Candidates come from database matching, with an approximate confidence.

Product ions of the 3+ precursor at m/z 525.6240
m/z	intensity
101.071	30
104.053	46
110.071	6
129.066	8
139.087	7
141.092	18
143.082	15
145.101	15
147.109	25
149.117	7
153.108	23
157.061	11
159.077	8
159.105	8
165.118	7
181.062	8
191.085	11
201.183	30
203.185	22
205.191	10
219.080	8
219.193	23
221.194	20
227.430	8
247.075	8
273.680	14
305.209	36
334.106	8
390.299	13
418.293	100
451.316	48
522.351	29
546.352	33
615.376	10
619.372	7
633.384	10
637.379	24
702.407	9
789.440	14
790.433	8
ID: (itraq8)-IQSSSMDAK(itraq8) [99%]
Molecular formula: C52[13C]14H115N17[15N]2O22S | Theoretical neutral mass: 1573.8595 Da | Precursor error: -5.9 ppm | Intensity explained: 60% | Precursor neutral mass: 1573.850 Da | Residues the ladder does not order: S4-M6
Peaks accounted for:
- immonium Q, 101.071
- immonium M, 104.053
- int(SM-CO), 191.085
- int(SM), 219.080
- int(MD), 247.075
- whole tag, 305.209
- int(SMD), 334.106
- a1, 390.299
- b1, 418.293
- y1, 451.316
- y2, 522.351
- b2, 546.352
- b3-H2O, 615.376
- y3-H2O, 619.372
- b3, 633.384
- y3, 637.379
- b4-H2O, 702.407
- b5-H2O, 789.440

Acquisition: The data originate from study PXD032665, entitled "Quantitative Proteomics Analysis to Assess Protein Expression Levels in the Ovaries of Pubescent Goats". The sample is from Capra hircus. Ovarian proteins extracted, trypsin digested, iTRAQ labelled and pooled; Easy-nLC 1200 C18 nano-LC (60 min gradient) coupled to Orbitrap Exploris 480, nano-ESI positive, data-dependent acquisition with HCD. Digest: trypsin.